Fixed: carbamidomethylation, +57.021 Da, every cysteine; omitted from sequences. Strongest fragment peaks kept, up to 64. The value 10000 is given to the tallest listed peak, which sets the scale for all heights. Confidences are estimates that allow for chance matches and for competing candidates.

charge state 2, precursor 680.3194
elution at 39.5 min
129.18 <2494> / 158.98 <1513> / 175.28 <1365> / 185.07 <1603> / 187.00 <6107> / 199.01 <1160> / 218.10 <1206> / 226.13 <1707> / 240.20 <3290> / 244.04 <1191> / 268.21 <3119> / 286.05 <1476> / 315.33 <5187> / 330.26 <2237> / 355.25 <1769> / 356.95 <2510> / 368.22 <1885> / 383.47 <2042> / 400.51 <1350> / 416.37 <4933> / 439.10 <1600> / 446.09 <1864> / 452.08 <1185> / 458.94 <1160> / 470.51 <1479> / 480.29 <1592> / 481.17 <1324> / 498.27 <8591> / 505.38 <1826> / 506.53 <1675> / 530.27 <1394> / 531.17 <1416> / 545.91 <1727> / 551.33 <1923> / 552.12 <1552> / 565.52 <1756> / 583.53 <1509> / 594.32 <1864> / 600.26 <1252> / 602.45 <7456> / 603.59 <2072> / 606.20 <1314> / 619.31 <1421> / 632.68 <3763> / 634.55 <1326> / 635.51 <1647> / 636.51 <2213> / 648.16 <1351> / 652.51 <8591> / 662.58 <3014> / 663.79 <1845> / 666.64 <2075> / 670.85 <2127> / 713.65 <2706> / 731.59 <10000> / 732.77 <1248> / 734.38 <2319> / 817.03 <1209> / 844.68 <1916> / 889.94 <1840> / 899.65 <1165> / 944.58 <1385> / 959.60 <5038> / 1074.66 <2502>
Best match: EGVDDIEGETPAK, near certain
Modifications: none
Calculated monoisotopic mass: 1358.6202 Da
Intensity explained: 40%
Bonds covered: 8 of 12
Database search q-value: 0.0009
Neutral mass: 1358.624 Da
Matched peaks:
129.18 → y_1-18
187.00 → b_2
268.21 → b_3-18
315.33 → y_3
416.37 → y_4
498.27 → b_5-18
602.45 → y_6
603.59 → y_6 iso1
731.59 → y_7
732.77 → y_7 iso1
844.68 → y_8
944.58 → b_9
959.60 → y_9
1074.66 → y_10

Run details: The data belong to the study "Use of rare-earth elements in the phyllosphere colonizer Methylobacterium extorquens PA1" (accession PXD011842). The biological source of the sample is Methylorubrum extorquens PA1. Experimental condition: strain: PA1; material: bacterial cells. Proteins were subjected to digestion with trypsin. Note that the data were acquired on Orbitrap Fusion with HCD fragmentation. MS2 resolution: low (0.5 m/z tolerance).